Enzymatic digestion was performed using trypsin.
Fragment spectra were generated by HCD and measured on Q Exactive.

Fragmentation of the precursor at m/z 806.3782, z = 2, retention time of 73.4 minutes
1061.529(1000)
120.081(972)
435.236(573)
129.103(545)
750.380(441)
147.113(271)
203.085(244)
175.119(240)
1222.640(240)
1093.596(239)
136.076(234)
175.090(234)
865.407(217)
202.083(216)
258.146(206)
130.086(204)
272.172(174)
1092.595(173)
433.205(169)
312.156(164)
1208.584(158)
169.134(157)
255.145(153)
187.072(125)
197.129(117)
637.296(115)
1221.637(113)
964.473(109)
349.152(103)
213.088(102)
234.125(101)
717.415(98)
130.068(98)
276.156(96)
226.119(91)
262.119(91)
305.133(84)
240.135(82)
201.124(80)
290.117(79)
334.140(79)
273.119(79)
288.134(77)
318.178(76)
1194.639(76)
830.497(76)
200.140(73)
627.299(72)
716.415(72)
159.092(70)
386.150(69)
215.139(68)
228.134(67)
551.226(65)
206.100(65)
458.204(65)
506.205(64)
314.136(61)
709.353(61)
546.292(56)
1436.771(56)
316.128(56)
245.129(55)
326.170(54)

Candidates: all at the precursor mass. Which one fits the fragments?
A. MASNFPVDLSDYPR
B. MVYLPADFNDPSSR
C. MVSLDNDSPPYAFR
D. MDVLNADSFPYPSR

Candidate A, MASNFPVDLSDYPR. A count of matched b and y ions gives 12 for A, 1 for B, 2 for C and 1 for D.

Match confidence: firm
Peak assignments: {"y1": 175.119, "y2": 272.172, "y3": 435.236, "y5": 637.296, "y6": 750.380, "y7": 865.407, "y7++": 433.205, "y8": 964.473, "y9": 1061.529, "b2": 203.085, "b3": 290.117, "b5": 551.226, "y2-NH3": 255.145, "b4-H2O": 386.150, "a2": 175.090, "a3": 262.119, "internal PV-CO": 169.134, "internal PV": 197.129, "internal LS": 201.124, "internal SN": 202.083, "internal FP": 245.129, "internal ASN": 273.119, "internal PVD": 312.156, "internal SNF": 349.152, "internal PVDLSD": 627.299, "Imm-F": 120.081, "Imm-Y": 136.076}